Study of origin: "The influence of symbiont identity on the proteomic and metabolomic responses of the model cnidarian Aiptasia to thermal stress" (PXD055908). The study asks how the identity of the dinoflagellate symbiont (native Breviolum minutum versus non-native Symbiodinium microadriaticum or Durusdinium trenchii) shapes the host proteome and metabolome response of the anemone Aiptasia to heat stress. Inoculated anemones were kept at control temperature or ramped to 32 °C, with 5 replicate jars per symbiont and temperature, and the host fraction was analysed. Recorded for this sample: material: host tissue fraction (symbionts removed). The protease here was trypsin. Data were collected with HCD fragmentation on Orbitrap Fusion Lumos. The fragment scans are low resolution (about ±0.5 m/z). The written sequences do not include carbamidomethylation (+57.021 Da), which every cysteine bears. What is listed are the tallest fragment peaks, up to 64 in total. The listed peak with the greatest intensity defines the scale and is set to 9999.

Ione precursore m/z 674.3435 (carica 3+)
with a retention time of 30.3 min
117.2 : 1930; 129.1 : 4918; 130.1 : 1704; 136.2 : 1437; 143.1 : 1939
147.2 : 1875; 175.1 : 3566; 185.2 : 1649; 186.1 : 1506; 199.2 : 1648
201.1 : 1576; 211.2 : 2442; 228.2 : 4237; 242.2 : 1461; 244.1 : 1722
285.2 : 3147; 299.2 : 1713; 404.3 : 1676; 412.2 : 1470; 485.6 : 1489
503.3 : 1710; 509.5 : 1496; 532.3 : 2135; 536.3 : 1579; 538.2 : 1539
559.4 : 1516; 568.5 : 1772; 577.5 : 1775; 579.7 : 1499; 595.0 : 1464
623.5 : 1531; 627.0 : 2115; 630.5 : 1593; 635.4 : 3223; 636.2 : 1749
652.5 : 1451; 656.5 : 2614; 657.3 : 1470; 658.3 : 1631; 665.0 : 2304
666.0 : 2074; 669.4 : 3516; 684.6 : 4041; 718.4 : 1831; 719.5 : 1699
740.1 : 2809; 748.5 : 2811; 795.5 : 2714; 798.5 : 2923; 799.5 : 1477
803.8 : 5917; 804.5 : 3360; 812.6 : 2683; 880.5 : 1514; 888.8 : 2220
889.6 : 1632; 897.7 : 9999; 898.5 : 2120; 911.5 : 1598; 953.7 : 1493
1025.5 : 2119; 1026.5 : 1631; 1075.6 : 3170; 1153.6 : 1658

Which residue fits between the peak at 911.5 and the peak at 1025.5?
Gap: 114.0 | Match: asparagine (N) | Residue mass: 114.0

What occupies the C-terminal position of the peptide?
Residue: arginine (R).

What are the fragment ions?
- 175.1: y1 +R
- 404.3: y3 +ND
- 532.3: y4 +K
- 669.4: y5 +H
- 798.5: y6 +E
- 911.5: y7 +L
- 1025.5: y8 +N
- 1153.6: y9 +Q
- 577.5: y9 2+
- 627.0: y10 2+ +V
- 684.6: y11 2+ +D
- 748.5: y12 2+ +Q
- 812.6: y13 2+ +Q
- 897.7: y15 2+ +GL
- 228.2: b2 +VQ
- 285.2: b3 +G
- 211.2: b2-NH3
- 799.5: y6 isotope
- 1026.5: y8 isotope

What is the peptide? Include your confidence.
* VQGLQQDVQNLEHKNDR, 0.99

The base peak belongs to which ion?
m/z 897.7 = y15 2+; the last 15 residues (GLQQDVQNLEHKNDR), charge 2+.

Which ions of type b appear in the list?
b2 and b3.

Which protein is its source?
Uncharacterized protein (A0A913XQA7), residues 1943 to 1959.